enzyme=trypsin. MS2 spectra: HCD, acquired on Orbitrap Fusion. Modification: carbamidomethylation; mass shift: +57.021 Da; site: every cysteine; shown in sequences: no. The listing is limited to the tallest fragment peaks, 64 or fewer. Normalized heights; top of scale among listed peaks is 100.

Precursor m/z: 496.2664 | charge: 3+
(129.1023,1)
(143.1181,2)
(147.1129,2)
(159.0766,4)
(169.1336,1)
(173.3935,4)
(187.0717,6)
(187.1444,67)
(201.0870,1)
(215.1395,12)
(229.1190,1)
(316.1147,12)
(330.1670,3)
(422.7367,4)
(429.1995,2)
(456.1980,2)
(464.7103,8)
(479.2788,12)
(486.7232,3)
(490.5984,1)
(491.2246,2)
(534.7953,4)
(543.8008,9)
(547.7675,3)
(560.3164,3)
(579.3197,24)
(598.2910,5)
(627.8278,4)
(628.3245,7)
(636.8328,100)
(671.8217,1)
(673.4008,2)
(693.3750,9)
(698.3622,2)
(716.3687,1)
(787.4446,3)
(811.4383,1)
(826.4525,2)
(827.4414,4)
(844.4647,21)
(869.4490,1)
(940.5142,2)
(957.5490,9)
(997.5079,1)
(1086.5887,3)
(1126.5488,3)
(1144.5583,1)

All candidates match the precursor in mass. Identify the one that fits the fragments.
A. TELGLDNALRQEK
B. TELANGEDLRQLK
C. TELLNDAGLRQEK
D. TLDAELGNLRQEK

Answer: D
The number of matched b and y ions is 6 for A, 2 for B, 4 for C and 15 for D.

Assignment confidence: 99%
Fragment annotation: y1-H2O (129.1023), y1 (147.1129), DA-CO internal (159.0766), DA internal (187.0717), a2 (187.1444), AE internal (201.0870), b2 (215.1395), LD internal (229.1190), DAE internal (316.1147), b3 (330.1670), y7 2+ (422.7367), LDAE internal (429.1995), y8 2+ (479.2788), y9-H2O 2+ (534.7953), y9 2+ (543.8008), y4 (560.3164), y10 2+ (579.3197), y11-H2O 2+ (627.8278), y11-NH3 2+ (628.3245), y11 2+ (636.8328), y5 (673.4008), y12 2+ (693.3750), y6 (787.4446), y7-H2O (826.4525), y7-NH3 (827.4414), y7 (844.4647), y8 (957.5490), y9 (1086.5887)